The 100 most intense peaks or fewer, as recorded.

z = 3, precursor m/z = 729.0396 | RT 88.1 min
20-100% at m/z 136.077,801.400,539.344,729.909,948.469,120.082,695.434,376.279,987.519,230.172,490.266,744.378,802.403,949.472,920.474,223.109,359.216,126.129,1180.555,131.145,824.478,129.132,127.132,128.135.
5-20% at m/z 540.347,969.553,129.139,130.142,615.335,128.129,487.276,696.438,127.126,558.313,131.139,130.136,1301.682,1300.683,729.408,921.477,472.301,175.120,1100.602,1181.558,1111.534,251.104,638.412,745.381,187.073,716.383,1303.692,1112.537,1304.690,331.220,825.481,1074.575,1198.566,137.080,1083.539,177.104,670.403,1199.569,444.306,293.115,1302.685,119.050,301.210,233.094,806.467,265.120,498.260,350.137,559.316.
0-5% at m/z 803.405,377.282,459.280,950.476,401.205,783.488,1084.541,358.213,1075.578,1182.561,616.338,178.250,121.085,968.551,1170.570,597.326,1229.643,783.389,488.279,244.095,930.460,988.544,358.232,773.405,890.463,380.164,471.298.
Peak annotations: 376.279 (y1), 539.344 (y2), 638.412 (y3), 695.434 (y4), 824.478 (y5), 1074.575 (y7), 301.210 (b1), 358.232 (b2), 487.276 (b3), 558.313 (b4), 615.335 (b5), 744.378 (b6), 801.400 (b7), 948.469 (b8), 1111.534 (b9), 1198.566 (b10), 806.467 (y5-H2O), 597.326 (b5-H2O), 783.389 (b7-H2O), 930.460 (b8-H2O), 1180.555 (b10-H2O), 459.280 (a3), 716.383 (a6), 773.405 (a7), 920.474 (a8), 1083.539 (a9), 1170.570 (a10), 187.073 (int GE), 223.109 (int YS-CO), 233.094 (int YS-H2O), 244.095 (int GEG), 251.104 (int YS), 265.120 (int YE-CO), 293.115 (int YE), 350.137 (int YEG), 120.082 (F immonium), 136.077 (Y immonium), 230.172 (tag ion), 126.129 (tag reporter), 127.126 (tag reporter), 127.132 (tag reporter), 128.129 (tag reporter), 128.135 (tag reporter), 129.132 (tag reporter), 129.139 (tag reporter), 130.136 (tag reporter), 130.142 (tag reporter), 131.139 (tag reporter), 131.145 (tag reporter), 121.085 (F immonium isotope), 137.080 (Y immonium isotope), 377.282 (y1 isotope), 488.279 (b3 isotope), 540.347 (y2 isotope), 559.316 (b4 isotope), 616.338 (b5 isotope), 696.438 (y4 isotope), 745.381 (b6 isotope), 802.403 (b7 isotope), 803.405 (b7 2nd isotope), 825.481 (y5 isotope), 921.477 (a8 isotope), 949.472 (b8 isotope), 950.476 (b8 2nd isotope), 1075.578 (y7 isotope), 1084.541 (a9 isotope), 1112.537 (b9 isotope), 1181.558 (b10-H2O isotope), 1182.561 (b10-H2O 2nd isotope), 1199.569 (b10 isotope)
First choice: [TMT6plex]-AGEAGEGFYSYEGVYK[TMT6plex] - 99%
Modified residues: a TMT 6/10/11-plex tag on the N-terminus and a TMT 6/10/11-plex tag on K16
Elemental formula: C95[13C]8H147N19[15N]2O31
Calculated mass: 2184.0781 Da
Explained intensity: 77%
Bond coverage: 15 of 15
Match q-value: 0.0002
Measured neutral mass: 2184.097 Da
Residues the ladder does not order: none
Another precursor seems to contribute: [TMT6plex]-ELPTLADVSER, 2+, precursor 729.91. Ions: 175.120 (y1), 472.301 (b2), 490.266 (y4), 670.403 (b4), 783.488 (b5), 890.463 (y8), 969.553 (b7), 987.519 (y9), 1100.602 (y10)

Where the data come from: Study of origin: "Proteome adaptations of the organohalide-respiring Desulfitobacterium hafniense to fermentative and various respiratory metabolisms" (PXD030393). The biological material was derived from Desulfitobacterium hafniense DCB-2. Experimental condition: strain: DCB-2; material: cells; extract: OFF-Gel peptide fraction; fraction: 01. The digestion used trypsin. Which instrument and fragmentation? Orbitrap Fusion Lumos and HCD.